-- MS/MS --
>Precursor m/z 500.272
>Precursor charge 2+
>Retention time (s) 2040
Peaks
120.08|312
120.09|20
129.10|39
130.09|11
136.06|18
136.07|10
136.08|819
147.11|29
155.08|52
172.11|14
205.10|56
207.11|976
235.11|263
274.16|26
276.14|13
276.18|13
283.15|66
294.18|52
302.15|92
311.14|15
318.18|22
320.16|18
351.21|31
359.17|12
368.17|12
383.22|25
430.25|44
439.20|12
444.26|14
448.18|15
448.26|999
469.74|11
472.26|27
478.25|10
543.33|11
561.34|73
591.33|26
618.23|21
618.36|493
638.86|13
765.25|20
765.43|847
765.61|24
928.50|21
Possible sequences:
* AYFGLPGFK [0.99]
PTMs: none; Theoretical neutral mass: 998.5226 Da; Bonds covered: 8 of 8; Source protein: Phosphoribosylformylglycinamidine synthase subunit PurL (purL, A0A4P6HMW7); Residues: 216-224; Measured neutral mass: 998.529 Da; Order not shown by the fragments: none
Fragment annotation: immonium F = 120.08 | y1-H2O = 129.10 | y1-NH3 = 130.09 | immonium Y = 136.08 | y1 = 147.11 | internal PG = 155.08 | internal FG = 205.10 | a2 = 207.11 | b2 = 235.11 | y2-H2O = 276.18 | internal YF-CO = 283.15 | y2 = 294.18 | internal PGF = 302.15 | internal YF = 311.14 | internal FGL = 318.18 | y3 = 351.21 | internal YFG = 368.17 | y7^2 = 383.22 | y4-H2O = 430.25 | b4 = 439.20 | y4 = 448.26 | y5 = 561.34 | y6 = 618.36 | y7 = 765.43 | y8 = 928.50

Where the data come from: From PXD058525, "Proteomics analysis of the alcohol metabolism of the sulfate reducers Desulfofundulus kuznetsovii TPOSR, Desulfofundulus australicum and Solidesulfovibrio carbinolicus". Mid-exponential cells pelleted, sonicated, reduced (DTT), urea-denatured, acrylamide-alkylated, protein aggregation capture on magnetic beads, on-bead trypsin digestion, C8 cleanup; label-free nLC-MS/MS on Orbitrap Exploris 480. The sample: material: cells; genotype: wild type; treatment: electron donor: ethanol; dose: 20 mM; medium: sulfate basal medium with cobalt and vitamin B12; time: mid-exponential phase. enzyme=trypsin. Measured on Orbitrap Exploris 480 (HCD).